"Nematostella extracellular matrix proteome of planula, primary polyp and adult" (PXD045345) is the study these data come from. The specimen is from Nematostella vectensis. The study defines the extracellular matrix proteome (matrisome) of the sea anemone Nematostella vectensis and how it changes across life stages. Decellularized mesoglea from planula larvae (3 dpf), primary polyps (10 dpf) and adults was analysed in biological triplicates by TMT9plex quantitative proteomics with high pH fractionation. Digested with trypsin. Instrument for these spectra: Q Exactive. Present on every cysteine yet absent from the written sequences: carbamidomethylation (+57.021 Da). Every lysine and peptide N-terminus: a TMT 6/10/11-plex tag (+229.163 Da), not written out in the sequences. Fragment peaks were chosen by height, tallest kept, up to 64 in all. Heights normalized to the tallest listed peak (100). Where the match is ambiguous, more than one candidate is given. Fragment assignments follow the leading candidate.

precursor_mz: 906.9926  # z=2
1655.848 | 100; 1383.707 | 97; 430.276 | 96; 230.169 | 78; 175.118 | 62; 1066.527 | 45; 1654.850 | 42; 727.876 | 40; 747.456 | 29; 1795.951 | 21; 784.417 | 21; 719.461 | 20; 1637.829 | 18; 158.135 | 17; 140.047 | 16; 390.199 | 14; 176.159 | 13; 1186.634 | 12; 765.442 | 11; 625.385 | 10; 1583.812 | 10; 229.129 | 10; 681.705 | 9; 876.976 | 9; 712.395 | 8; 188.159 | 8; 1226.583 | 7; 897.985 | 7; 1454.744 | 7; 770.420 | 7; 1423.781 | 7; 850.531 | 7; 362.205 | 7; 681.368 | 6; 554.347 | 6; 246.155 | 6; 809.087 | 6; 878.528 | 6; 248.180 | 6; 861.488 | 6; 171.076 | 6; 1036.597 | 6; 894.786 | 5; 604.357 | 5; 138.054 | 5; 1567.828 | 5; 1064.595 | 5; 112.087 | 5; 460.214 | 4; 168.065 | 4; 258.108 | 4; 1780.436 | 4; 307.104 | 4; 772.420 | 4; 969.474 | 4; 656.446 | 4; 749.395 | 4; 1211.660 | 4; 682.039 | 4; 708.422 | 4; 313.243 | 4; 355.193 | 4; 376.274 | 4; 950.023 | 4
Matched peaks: 175.118 = y1 +R | 246.155 = y2 +A | 430.276 = y4 +AI | 749.395 = y7 +FGD | 969.474 = y9 +GY | 1066.527 = y10 +P | 1423.781 = y11 +K | 712.395 = y11 2+ | 390.199 = b1 +C | 747.456 = b2 +K | 1064.595 = b5 +PGY | 1211.660 = b6 +F | 1383.707 = b8 +GD | 1454.744 = b9 +A | 727.876 = b9 2+ | 1567.828 = b10 +I | 784.417 = b10 2+ | 229.129 = y2-NH3 | 362.205 = a1 | 719.461 = a2 | 1036.597 = a5 | 897.985 = precursor-H2O 2+ | 112.087 = imm(R-NH3) | 230.169 = whole tag
Top hit: CKPGYFGDAIAR (very strong, 99%)
Calculated monoisotopic mass: 1811.9758 Da; Mass error: -2.9 ppm; Bonds covered: 9 of 11; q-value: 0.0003; Source protein: Laminin subunit beta-1 (NEMVEDRAFT_v1g187372, A7S9X8); Position in protein: 997-1008; Taxon: Nematostella vectensis; Residues the ladder does not order: G4-Y5, G7-D8